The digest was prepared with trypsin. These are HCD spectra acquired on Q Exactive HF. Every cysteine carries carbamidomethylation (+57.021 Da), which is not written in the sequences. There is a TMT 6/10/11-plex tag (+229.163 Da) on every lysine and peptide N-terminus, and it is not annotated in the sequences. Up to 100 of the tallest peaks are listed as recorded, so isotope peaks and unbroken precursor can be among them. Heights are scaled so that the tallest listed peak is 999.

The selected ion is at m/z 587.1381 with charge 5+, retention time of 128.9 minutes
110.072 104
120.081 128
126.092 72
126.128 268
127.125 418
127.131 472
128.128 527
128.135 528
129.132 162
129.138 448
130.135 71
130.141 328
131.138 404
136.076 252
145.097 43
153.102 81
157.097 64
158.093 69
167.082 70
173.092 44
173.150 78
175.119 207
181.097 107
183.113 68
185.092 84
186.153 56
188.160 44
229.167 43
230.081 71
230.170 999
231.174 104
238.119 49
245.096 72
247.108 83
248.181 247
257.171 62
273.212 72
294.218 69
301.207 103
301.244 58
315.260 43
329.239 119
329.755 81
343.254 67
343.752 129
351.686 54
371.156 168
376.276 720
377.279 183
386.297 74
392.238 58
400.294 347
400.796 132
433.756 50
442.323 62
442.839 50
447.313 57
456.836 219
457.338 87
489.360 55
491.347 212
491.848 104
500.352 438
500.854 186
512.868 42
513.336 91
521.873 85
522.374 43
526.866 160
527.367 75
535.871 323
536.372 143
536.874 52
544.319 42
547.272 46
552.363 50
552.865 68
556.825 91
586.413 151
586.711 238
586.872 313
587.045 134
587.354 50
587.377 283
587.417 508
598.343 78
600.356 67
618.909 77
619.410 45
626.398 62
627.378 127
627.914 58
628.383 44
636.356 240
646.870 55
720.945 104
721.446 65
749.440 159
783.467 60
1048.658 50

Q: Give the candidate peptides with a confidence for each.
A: KVIISAPSADAPM[Oxidation]FVM[Oxidation]GVNHK, probability 99%

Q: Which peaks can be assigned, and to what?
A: 110.072: Imm-H; 120.081: Imm-F; 126.128: reporter ion; 127.125: reporter ion; 127.131: reporter ion; 128.128: reporter ion; 128.135: reporter ion; 129.132: reporter ion; 129.138: reporter ion; 130.135: reporter ion; 130.141: reporter ion; 131.138: reporter ion; 230.170: cleaved tag; 231.174: cleaved tag iso1; 257.171: y2²⁺; 294.218: b1²⁺; 343.752: b2²⁺; 371.156: int. PSAD; 376.276: y1; 377.279: y1 iso1; 392.238: y5²⁺; 400.294: b3²⁺; 400.796: b3²⁺ iso1; 456.836: b4²⁺; 457.338: b4²⁺ iso1; 491.347: b5-H2O²⁺; 491.848: b5-H2O²⁺ iso1; 500.352: b5²⁺; 500.854: b5²⁺ iso1; 513.336: y2; 526.866: b6-H2O²⁺; 527.367: b6-H2O²⁺ iso1; 535.871: b6²⁺; 536.372: b6²⁺ iso1; 536.874: b6²⁺ iso2; 618.909: b8-H2O²⁺; 619.410: b8-H2O²⁺ iso1; 627.378: y3; 627.914: b8²⁺; 628.383: y3 iso1; 720.945: b10²⁺; 721.446: b10²⁺ iso1; 783.467: y5

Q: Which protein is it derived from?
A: Glyceraldehyde 3-phosphate dehydrogenase (EMIHUDRAFT_437834, R1DPS6), residues 118 to 138.